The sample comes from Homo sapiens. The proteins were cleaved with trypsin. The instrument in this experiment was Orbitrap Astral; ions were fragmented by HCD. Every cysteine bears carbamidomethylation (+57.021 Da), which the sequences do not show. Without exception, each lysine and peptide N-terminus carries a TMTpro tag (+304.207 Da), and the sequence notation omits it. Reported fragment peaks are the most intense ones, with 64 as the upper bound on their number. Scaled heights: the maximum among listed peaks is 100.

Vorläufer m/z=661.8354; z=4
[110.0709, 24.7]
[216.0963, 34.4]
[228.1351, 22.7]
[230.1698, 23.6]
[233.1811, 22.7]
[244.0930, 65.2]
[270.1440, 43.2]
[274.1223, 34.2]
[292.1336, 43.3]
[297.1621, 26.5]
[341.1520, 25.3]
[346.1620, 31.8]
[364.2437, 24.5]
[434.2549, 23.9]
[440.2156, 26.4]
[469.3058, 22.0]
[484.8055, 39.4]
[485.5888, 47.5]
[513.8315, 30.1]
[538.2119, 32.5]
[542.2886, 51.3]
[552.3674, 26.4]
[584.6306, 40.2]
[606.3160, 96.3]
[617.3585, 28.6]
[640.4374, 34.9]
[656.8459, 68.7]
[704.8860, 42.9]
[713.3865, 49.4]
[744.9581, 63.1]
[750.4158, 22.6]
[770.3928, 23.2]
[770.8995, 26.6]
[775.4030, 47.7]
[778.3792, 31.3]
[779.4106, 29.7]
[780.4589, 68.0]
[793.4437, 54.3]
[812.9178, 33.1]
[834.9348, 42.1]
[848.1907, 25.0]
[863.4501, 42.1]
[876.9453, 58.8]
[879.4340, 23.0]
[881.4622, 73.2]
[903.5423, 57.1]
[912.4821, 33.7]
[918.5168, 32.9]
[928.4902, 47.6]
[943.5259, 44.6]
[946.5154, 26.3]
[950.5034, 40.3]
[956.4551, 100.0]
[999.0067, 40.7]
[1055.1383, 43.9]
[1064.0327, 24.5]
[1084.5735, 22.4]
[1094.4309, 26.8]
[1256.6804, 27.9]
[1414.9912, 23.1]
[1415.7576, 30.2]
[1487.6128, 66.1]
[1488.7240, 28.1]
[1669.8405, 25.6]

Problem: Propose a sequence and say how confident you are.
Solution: {"EENVGLHQTLDQTLNELNCI": "confident, 99%"}

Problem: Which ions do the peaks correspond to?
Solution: 110.0709 -> imm H | 274.1223 -> y2-H2O | 292.1336 -> y2 | 434.2549 -> b1 | 542.2886 -> b7²⁺ | 606.3160 -> b8²⁺ | 656.8459 -> b9²⁺ | 704.8860 -> b10-NH3²⁺ | 713.3865 -> b10²⁺ | 770.8995 -> b11²⁺ | 834.9348 -> b12²⁺ | 876.9453 -> b13-NH3²⁺ | 918.5168 -> a6 | 928.4902 -> b6-H2O | 946.5154 -> b6 | 999.0067 -> b15²⁺

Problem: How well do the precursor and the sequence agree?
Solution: Using the theoretical m/z of 661.8356, one obtains an error of -0.4 ppm.

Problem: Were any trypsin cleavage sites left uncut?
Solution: No missed cleavages.

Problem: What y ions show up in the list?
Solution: y2.

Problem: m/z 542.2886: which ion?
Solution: At m/z 542.2886: b7²⁺, corresponding to the first 7 residues (EENVGLH), charge 2+.